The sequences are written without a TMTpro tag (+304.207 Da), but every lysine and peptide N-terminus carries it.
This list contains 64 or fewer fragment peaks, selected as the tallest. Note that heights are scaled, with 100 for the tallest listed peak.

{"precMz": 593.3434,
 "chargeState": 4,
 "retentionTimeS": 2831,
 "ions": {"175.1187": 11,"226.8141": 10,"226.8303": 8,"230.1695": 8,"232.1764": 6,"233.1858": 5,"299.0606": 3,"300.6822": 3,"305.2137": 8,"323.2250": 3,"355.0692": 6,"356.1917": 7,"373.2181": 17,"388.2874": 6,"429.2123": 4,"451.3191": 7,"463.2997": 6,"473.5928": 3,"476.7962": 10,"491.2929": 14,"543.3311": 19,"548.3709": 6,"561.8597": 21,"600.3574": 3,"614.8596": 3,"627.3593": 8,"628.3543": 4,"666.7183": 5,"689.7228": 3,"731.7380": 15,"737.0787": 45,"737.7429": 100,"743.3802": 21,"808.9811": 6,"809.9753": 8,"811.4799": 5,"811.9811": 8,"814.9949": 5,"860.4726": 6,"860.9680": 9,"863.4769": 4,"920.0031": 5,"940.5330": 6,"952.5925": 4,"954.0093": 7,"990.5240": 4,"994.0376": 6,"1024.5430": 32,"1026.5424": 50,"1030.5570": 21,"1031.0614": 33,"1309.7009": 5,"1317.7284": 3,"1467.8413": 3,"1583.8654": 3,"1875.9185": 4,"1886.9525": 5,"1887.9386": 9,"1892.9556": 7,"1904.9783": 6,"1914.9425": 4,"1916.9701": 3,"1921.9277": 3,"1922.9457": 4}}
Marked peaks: 175.1187: y1 | 373.2181: y3 | 952.5925: y5 | 476.7962: y5^2 | 543.3311: y8^3 | 940.5330: y10^2 | 627.3593: y10^3 | 491.2929: b1 | 628.3543: b2 | 743.3802: b3 | 429.2123: b4^2 | 473.5928: b6^3 | 666.7183: b8^3 | 356.1917: y3-NH3 | 863.4769: y9-NH3^2 | 463.2997: a1 | 600.3574: a2 | 305.2137: cleaved tag
Rank 1: WHDNKEFKPTR [0.99]
PTMs: only the fixed ones
Elemental formula: C90[13C]21H171N23[15N]6O27
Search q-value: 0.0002
Residues the ladder does not order: K5-E6, F7-K8, P9-T10

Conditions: The peptides come from proteins digested with trypsin. Data acquired on Orbitrap Fusion Lumos.